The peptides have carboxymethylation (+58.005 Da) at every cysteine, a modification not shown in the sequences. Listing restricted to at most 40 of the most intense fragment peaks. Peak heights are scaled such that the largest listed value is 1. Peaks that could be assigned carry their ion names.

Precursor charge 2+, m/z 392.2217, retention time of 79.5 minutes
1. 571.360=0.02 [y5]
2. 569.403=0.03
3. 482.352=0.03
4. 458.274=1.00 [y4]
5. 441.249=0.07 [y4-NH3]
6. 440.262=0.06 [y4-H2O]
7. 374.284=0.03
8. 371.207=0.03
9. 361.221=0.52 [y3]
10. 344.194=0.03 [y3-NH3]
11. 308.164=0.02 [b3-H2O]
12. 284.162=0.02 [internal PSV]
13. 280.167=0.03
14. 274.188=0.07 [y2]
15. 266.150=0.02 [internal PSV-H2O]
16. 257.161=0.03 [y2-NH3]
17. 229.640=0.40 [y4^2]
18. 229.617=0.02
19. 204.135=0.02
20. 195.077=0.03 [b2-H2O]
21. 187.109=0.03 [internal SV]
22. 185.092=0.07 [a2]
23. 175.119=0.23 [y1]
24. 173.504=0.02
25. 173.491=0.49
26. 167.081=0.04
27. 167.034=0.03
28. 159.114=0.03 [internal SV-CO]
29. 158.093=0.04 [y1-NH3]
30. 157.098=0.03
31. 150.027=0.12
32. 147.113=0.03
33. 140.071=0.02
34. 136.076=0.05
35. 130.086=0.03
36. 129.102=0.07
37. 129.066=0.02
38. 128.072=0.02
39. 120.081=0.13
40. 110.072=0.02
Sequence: [-17.0265]-QTLPSVR
Match confidence: 99%
Competing matches: n/a
Mods: cyclisation to pyroglutamate on the N-terminus; Formula: C34H58N10O11; Precursor mass error: +0.2 ppm; Explained intensity: 67%; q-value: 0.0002; From protein: Actin-binding protein WASF2 (WASF2, Q9Y6W5); Position in protein: 16-22

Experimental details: The sample derives from Homo sapiens. Experimental condition: material: immortalized podocytes, streptavidin pulldown; treatment: BioID bait Rac1; genotype: nucleotide-free mutant. The proteins underwent trypsin digestion. Spectra from Orbitrap Fusion.